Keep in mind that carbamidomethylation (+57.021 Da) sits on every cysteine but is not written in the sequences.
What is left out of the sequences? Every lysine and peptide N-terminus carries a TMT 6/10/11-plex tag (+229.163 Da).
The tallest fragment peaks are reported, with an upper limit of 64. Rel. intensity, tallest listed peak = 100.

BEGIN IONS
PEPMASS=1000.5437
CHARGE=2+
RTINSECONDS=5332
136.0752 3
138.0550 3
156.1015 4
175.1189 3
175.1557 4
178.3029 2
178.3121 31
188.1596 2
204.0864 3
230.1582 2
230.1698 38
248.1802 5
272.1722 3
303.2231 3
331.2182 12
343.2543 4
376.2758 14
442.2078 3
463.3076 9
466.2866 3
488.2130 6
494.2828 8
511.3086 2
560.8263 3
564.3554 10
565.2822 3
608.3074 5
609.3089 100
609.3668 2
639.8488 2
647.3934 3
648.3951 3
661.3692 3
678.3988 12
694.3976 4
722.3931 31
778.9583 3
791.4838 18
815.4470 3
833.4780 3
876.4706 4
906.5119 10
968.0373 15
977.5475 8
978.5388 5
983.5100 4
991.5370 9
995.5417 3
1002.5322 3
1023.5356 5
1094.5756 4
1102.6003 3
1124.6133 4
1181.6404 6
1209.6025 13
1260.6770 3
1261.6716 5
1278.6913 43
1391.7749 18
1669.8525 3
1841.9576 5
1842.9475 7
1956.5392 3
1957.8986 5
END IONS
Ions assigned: immonium Y 136.0752, whole tag 230.1698, a1 303.2231, b1 331.2182, y1 376.2758, y2 463.3076, a2 466.2866, internal PGFAD 488.2130, b2 494.2828, y3 564.3554, b3 609.3089, y10++ 639.8488, y4-NH3 661.3692, y4 678.3988, a4 694.3976, b4 722.3931, y5 791.4838, b6 876.4706, y6 906.5119, y7 977.5475, prec-H2O++ 991.5370, a7 995.5417, b7 1023.5356, b8 1094.5756, y8 1124.6133, y9 1181.6404, b9 1209.6025, y10-H2O 1260.6770, y10-NH3 1261.6716, y10 1278.6913, y11 1391.7749, y13 1669.8525
Likeliest peptide: TYDLPGFADINTSK, probability 0.99
PTMs: only the fixed ones | Chemical formula: C85[13C]8H144N18[15N]2O28 | Bond coverage: 13 of 13 | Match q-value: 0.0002 | Stretches of unproven order: none

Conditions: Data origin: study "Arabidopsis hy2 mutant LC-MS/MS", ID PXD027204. Sample organism: Arabidopsis thaliana. Sample conditions: strain: Col-4; material: seedlings; genotype: wild type; medium: half-strength Murashige and Skoog, 1% sucrose, agar; fraction: 5. Enzyme used for proteolysis: trypsin. Fragmentation by HCD; spectra measured on Orbitrap Fusion Lumos.